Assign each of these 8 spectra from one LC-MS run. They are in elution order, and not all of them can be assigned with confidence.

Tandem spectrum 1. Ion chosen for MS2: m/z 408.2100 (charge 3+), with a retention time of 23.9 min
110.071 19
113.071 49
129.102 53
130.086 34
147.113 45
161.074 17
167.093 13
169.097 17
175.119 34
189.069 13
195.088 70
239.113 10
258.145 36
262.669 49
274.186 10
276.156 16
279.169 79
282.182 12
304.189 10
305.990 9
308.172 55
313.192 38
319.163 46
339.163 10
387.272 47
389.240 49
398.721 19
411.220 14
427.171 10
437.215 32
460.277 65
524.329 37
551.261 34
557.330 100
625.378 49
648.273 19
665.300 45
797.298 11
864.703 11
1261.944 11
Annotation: y1 at 147.113, y2 at 276.156, y3 at 389.240, y4 at 460.277, y5 at 557.330, y5^2 at 279.169, b2 at 195.088, b3 at 308.172, b4 at 437.215, b5 at 551.261, b6 at 665.300, y1-18 at 129.102, y1-17 at 130.086, y2-18 at 258.145, b6-17 at 648.273, a2 at 167.093, int. PA at 169.097, int. PAL at 282.182, H immonium at 110.071
Putative peptide: GHLENNPALEK as its M+1 isotope (confidence 85%) or something unlisted (confidence 15%)
PTMs: none; Chemical formula: C52H84N16O18; Matched intensity: 61%

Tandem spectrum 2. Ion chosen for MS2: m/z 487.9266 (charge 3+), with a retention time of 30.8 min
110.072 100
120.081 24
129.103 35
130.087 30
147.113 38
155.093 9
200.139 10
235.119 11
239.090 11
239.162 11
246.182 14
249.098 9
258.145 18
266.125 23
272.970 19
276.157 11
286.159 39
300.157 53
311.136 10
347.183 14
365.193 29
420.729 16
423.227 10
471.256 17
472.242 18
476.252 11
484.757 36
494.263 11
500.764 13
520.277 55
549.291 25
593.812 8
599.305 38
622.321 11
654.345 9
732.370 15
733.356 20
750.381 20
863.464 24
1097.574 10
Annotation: y1 at 147.113, y2 at 276.157, y3 at 423.227, y4 at 494.263, y5 at 622.321, y6 at 750.381, y7 at 863.464, y8^2 at 500.764, y9 at 1097.574, y9^2 at 549.291, b2 at 266.125, b3 at 365.193, b5 at 599.305, b5^2 at 300.157, b7^2 at 420.729, b8^2 at 484.757, b9^2 at 520.277, b10^2 at 593.812, y1-18 at 129.103, y1-17 at 130.087, y2-18 at 258.145, y4-18 at 476.252, y6-18 at 732.370, y6-17 at 733.356, y11-17^2 at 654.345, b2-17 at 249.098, b3-18 at 347.183, int. PH at 235.119, H immonium at 110.072, F immonium at 120.081
Putative peptide: HQVPHIQQAFEK (confidence 99%)
PTMs: none; Chemical formula: C66H100N20O18; Matched intensity: 82%; From protein: Testis-specific protein TEX28 (TEX28, O15482); Location: 86-97

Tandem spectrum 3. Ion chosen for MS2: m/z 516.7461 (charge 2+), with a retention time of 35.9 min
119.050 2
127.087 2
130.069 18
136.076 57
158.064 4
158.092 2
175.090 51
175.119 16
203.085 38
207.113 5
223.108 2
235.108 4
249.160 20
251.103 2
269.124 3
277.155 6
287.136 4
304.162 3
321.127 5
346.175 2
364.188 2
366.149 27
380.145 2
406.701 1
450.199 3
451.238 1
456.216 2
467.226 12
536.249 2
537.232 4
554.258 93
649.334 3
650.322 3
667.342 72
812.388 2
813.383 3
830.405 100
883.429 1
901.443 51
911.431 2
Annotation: y1 at 175.119, y2 at 304.162, y3 at 467.226, y4 at 554.258, y5 at 667.342, y6 at 830.405, y7 at 901.443, b2 at 203.085, b3 at 366.149, y1-17 at 158.092, y2-17 at 287.136, y3-17 at 450.199, y4-18 at 536.249, y4-17 at 537.232, y5-18 at 649.334, y6-18 at 812.388, y6-17 at 813.383, y6-18^2 at 406.701, y7-18 at 883.429, a2 at 175.090, int. AY-28 at 207.113, int. SY-28 at 223.108, int. AY at 235.108, int. YL-28 at 249.160, int. SY at 251.103, int. YL at 277.155, int. YLS-18 at 346.175, int. YLS at 364.188, int. SYE at 380.145, Y immonium at 136.076
Putative peptide: MAYLSYER (confidence 99%)
PTMs: none; Chemical formula: C46H69N11O14S; Matched intensity: 93%; From protein: Testis-specific protein TEX28 (TEX28, O15482); Location: 280-287

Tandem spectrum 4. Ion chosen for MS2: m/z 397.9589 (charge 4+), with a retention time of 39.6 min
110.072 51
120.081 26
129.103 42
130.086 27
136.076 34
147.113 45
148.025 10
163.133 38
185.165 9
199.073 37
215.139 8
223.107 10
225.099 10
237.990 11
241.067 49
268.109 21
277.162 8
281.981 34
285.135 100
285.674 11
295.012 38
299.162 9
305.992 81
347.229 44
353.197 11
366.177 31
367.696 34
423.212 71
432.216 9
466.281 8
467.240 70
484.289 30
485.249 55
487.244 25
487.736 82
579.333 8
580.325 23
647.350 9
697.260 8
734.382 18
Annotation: y1 at 147.113, y3 at 347.229, y4 at 484.289, y5 at 647.350, y6 at 734.382, y6^2 at 367.696, y7^2 at 432.216, b2 at 285.135, b4 at 485.249, y1-18 at 129.103, y1-17 at 130.086, y4-18 at 466.281, y7-18^2 at 423.212, y8-18^2 at 487.244, y8-17^2 at 487.736, b4-18 at 467.240, b5-18 at 580.325, int. HS at 225.099, H immonium at 110.072, F immonium at 120.081, Y immonium at 136.076
Putative peptide: FHISLQESYHSLK (confidence 99%)
PTMs: none; Chemical formula: C73H109N19O21; Matched intensity: 65%; From protein: Testis-specific protein TEX28 (TEX28, O15482); Location: 215-227

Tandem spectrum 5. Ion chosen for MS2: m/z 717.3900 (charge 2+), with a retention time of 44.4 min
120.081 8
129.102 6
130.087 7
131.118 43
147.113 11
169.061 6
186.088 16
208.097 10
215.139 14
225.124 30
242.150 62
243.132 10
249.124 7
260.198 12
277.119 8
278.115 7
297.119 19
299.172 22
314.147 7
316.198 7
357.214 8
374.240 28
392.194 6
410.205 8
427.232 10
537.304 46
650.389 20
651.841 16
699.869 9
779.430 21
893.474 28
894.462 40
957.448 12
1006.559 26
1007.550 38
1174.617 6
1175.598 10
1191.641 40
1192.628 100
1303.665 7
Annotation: y1 at 147.113, y2 at 260.198, y3 at 374.240, y4 at 537.304, y5 at 650.389, y6 at 779.430, y7 at 894.462, y8 at 1007.550, y10 at 1192.628, b2 at 242.150, b3 at 299.172, b4 at 427.232, y1-18 at 129.102, y1-17 at 130.087, y3-17 at 357.214, y10-18 at 1174.617, y10-17 at 1175.598, y11-17 at 1303.665, y11-18^2 at 651.841, b2-17 at 225.124, b4-17 at 410.205, int. QG at 186.088, int. EI-28 at 215.139, int. EI at 243.132, int. YN at 278.115, int. QGQ at 314.147
Putative peptide: LQGQLN[+0.9840]EIYNLK (confidence 95%)
PTMs: deamidation on N6; Chemical formula: C64H104N16O21; Matched intensity: 71%; From protein: Testis-specific protein TEX28 (TEX28, O15482); Location: 259-270

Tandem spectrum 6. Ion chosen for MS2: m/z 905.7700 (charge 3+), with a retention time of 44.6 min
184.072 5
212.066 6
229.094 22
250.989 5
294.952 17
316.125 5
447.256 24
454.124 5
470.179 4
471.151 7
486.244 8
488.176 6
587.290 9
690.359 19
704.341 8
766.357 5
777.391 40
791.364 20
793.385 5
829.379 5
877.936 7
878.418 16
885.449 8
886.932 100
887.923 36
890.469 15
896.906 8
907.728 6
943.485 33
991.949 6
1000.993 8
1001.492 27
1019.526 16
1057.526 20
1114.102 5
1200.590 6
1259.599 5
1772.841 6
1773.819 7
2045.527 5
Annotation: y4 at 486.244, y5 at 587.290, y8 at 885.449, y17 at 1772.841, y17^2 at 886.932, y18^2 at 943.485, y19^2 at 1000.993, y20^2 at 1057.526, b2 at 229.094, b3 at 316.125, b5 at 488.176, b8 at 829.379, y17-18^2 at 877.936, y17-17^2 at 878.418, b2-17 at 212.066, b5-17 at 471.151, y19^2 isotope at 1001.492
Putative peptide: NNSGDILDIPSSQNSSSLNALTHSSR as its M+1 isotope (confidence 90%)
PTMs: none; Chemical formula: C109H180N36O45; Matched intensity: 52%; From protein: Kinesin-like protein KIF14 (KIF14, Q15058); Location: 10-35

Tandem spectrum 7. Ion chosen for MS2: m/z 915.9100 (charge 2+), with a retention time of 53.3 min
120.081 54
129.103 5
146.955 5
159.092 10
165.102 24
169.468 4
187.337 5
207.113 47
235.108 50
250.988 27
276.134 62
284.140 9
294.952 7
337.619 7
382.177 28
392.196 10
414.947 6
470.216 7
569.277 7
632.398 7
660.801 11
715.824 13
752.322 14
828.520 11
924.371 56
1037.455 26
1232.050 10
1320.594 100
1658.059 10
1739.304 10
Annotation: y3 at 392.196, y7 at 752.322, y9 at 924.371, y10 at 1037.455, y12 at 1320.594, y12^2 at 660.801, b2 at 235.108, b3 at 382.177, y1-18 at 129.103, y13-18^2 at 715.824, a2 at 207.113, int. FQ at 276.134, int. PW at 284.140, F immonium at 120.081, W immonium at 159.092
Putative peptide: SFFQPWLGDTGSDMNK as its M+1 isotope (confidence 70%) or SFFQ[+0.9840]PWLGDTGSDMNK (confidence 20%)
Deamidation and a 13C precursor both add about 1 Da.
From protein: Centrosomal protein of 78 kDa (CEP78, Q5JTW2); Location: 75-90

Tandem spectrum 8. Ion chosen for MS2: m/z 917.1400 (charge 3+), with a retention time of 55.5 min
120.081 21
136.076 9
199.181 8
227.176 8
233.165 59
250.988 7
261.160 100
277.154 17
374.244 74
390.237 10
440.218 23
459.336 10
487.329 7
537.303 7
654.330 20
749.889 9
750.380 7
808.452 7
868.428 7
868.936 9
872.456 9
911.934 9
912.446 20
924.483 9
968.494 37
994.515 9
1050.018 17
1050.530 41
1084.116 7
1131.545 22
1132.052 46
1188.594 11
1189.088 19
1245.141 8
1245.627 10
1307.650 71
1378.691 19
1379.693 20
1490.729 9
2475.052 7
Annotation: y6 at 808.452, y8 at 994.515, y11 at 1307.650, y11^2 at 654.330, y12 at 1378.691, y15^2 at 868.936, y16^2 at 912.446, y18^2 at 1050.530, y19^2 at 1132.052, y20^2 at 1188.594, y21^2 at 1245.141, b2 at 261.160, b3 at 374.244, b4 at 487.329, a2 at 233.165, a4 at 459.336, int. LI-28 at 199.181, int. LI at 227.176, int. IY at 277.154, int. IYY at 440.218, F immonium at 120.081, Y immonium at 136.076, y20^2 isotope at 1189.088, y12 isotope at 1379.693
Putative peptide: LFLIYYISTQ[+0.9840]QAPSEADLEQYKK (confidence 40%) or LFLIYYISTQQ[+0.9840]APSEADLEQYKK (confidence 35%) or LFLIYYISTQQAPSEADLEQYKK as its M+1 isotope (confidence 15%)
From protein: Sec1 family domain-containing protein 1 (SCFD1, Q8WVM8); Location: 456-478

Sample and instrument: The sample originates from Homo sapiens. Protein digestion was performed with trypsin. Fragmented using HCD.